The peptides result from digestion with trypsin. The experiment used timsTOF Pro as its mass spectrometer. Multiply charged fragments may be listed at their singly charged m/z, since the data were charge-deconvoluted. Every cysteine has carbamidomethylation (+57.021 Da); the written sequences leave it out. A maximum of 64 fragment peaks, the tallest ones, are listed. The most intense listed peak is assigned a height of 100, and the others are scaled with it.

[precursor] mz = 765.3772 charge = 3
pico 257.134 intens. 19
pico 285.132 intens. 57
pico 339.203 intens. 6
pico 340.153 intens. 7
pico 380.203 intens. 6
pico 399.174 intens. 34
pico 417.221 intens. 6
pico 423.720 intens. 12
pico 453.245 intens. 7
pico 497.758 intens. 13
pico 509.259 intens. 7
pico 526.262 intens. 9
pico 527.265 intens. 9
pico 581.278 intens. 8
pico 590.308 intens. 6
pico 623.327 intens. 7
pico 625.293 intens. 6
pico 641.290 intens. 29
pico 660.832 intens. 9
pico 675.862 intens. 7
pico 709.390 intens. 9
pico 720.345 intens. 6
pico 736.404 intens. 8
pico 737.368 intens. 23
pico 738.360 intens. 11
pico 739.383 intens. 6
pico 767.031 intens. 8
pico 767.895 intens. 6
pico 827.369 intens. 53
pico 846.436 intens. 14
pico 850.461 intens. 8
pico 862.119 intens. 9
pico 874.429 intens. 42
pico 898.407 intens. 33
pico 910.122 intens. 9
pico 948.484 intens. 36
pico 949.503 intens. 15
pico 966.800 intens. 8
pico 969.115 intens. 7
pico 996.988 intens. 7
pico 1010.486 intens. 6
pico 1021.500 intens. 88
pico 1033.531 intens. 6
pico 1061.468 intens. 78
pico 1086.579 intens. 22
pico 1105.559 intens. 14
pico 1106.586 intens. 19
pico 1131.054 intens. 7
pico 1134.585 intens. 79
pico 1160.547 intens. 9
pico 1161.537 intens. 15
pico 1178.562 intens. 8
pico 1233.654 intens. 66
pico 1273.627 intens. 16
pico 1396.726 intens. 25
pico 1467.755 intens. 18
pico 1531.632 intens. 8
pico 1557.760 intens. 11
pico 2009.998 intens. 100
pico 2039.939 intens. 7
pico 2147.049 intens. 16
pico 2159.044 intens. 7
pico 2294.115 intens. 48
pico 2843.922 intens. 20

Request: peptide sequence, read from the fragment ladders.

Precursor record: m/z 765.3772 | charge 3+ | neutral mass 2293.110 Da.

y-ion series, C-terminus onward, starting at 19.018 (water plus a proton):
y? 526.262: +507.244 = a stretch that the mass alone does not identify
y? 641.290: +115.028 = D
y? 827.369: +186.079 = W
y? 898.407: +71.038 = A
y? 1061.468: +163.061 = Y
y? 1160.547: +99.079 = V
y? 1273.627: +113.080 = L/I
y? 1557.760: +284.133 = perhaps F + H (order unknown)
y? 2009.998: +452.238 = a stretch that the mass alone does not identify
y? 2147.049: +137.051 = H
From the final y ion to the whole peptide (MH+): 147.07 = F

b series, N-terminal residue first, counted from a proton (1.007):
b2 285.132: +284.125 = perhaps F + H (order unknown)
b3 399.174: +114.042 = N
b? 737.368: +338.194 = a stretch that the mass alone does not identify
b? 874.429: +137.061 = H
b? 1021.500: +147.071 = F
b? 1134.585: +113.085 = L/I
b? 1233.654: +99.069 = V
b? 1396.726: +163.072 = Y
b? 1467.755: +71.029 = A

These steps get as far as FHN[338.194 Da]HFLVYAWD[507.244 Da], leaving the gaps open. L stands for leucine or isoleucine, which have the same mass.

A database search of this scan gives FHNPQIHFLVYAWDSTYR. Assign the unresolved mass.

338.194 = PQI (calculated 338.195)
507.244 = STYR (calculated 507.244)
Peptide mass: 2293.107 Da (calculated).

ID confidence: confident
Interpreted peaks: 526.262 y4, 641.290 y5, 827.369 y6, 898.407 y7, 1061.468 y8, 1160.547 y9, 1273.627 y10, 1557.760 y12, 948.484 y15^2, 2009.998 y16, 2147.049 y17, 285.132 b2, 399.174 b3, 737.368 b6, 874.429 b7, 1021.500 b8, 1134.585 b9, 1233.654 b10, 1396.726 b11, 1467.755 b12, 996.988 y16-17^2, 720.345 b6-17, 846.436 a7, 1106.586 a9, 2294.115 precursor, 339.203 int. PQI, 453.245 int. NPQI, 623.327 int. PQIHF